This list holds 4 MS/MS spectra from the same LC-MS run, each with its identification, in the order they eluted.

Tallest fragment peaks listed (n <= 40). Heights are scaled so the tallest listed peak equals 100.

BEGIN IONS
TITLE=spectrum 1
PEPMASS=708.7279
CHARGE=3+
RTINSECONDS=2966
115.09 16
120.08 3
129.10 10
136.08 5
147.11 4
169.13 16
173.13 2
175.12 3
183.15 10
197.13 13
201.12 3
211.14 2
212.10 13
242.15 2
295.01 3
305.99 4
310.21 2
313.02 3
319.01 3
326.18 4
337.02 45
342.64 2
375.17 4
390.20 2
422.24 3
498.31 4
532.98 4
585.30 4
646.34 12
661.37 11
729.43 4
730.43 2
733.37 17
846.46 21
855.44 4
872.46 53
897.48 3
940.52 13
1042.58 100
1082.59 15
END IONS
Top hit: KQLQYPNPLPVLSGAELEK (confidence 90%)
Ion assignments: 147.11 = y1, 646.34 = y6, 733.37 = y7, 846.46 = y8, 1042.58 = y10, 498.31 = b4, 661.37 = b5, 872.46 = b7, 1082.59 = b9, 129.10 = y1-H2O, 120.08 = b2-H2O 2+, 855.44 = b7-NH3, 169.13 = int PV-CO, 173.13 = int LS-CO, 183.15 = int PL-CO, 197.13 = int PV, 201.12 = int LS, 211.14 = int PL, 212.10 = int PN, 242.15 = int QL, 310.21 = int LPV, 375.17 = int YPN, 422.24 = int PNPL, 136.08 = imm Y

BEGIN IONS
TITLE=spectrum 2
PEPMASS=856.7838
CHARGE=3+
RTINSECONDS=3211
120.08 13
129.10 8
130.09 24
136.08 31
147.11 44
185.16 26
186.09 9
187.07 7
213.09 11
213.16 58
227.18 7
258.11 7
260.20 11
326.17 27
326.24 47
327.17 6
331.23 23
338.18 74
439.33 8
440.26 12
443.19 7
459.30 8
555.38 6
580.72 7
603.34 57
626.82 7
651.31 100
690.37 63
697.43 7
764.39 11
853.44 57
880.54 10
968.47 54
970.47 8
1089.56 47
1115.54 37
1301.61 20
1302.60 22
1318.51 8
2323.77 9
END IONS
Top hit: VLILGSGGLSIGQAGEFDYSGSQAIK at M+1 (confidence 90%)
Ion assignments: 147.11 = y1, 260.20 = y2, 331.23 = y3, 459.30 = y4, 603.34 = y6, 690.37 = y7, 853.44 = y8, 968.47 = y9, 1115.54 = y10, 1301.61 = y12, 651.31 = y12 2+, 213.16 = b2, 326.24 = b3, 439.33 = b4, 697.43 = b8, 129.10 = y1-H2O, 130.09 = y1-NH3, 185.16 = a2, 186.09 = int GQ, 187.07 = int GE, 258.11 = int AGE, 120.08 = imm F, 136.08 = imm Y

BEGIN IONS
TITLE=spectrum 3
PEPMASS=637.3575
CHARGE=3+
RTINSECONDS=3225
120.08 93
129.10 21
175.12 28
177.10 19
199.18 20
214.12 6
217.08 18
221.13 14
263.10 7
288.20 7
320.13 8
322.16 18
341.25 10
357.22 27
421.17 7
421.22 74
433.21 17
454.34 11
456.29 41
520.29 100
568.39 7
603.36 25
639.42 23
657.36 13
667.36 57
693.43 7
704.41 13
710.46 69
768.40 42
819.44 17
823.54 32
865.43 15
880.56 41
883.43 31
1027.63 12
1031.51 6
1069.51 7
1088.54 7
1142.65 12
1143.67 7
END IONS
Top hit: KLVINAALGFDTFVVM(ox)R (confidence 99%)
Ion assignments: 175.12 = y1, 322.16 = y2, 421.22 = y3, 520.29 = y4, 667.36 = y5, 768.40 = y6, 883.43 = y7, 341.25 = b3, 454.34 = b4, 568.39 = b5, 639.42 = b6, 710.46 = b7, 823.54 = b8, 880.56 = b9, 1027.63 = b10, 1142.65 = b11, 357.22 = y3-CH4SO, 456.29 = y4-CH4SO, 603.36 = y5-CH4SO, 704.41 = y6-CH4SO, 819.44 = y7-CH4SO, 865.43 = y7-H2O, 433.21 = y7-H2O 2+, 1069.51 = y9-H2O, 693.43 = b7-NH3, 217.08 = int DT, 263.10 = int FD, 320.13 = int GFD, 421.17 = int GFDT, 120.08 = imm F

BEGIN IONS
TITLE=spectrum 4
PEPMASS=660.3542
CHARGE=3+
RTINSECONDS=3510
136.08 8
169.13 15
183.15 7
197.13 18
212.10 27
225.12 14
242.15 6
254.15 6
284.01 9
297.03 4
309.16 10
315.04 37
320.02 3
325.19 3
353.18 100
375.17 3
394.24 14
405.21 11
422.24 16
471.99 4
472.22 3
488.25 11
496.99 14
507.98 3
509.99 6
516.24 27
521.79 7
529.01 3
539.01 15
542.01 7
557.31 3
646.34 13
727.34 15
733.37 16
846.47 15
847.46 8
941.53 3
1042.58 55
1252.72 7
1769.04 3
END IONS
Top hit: (pyro)-QLQYPNPLPVLSGAELEK (confidence 90%)
Ion assignments: 646.34 = y6, 733.37 = y7, 846.47 = y8, 1042.58 = y10, 521.79 = y10 2+, 1252.72 = y12, 225.12 = b2, 353.18 = b3, 516.24 = b4, 727.34 = b6, 197.13 = a2, 325.19 = a3, 488.25 = a4, 212.10 = int PN, 242.15 = int LQ, 309.16 = int PNP, 375.17 = int YPN, 405.21 = int LQY, 422.24 = int PNPL, 136.08 = imm Y

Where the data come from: The material is from Homo sapiens. The digest was prepared with trypsin. Ions fragmented via HCD.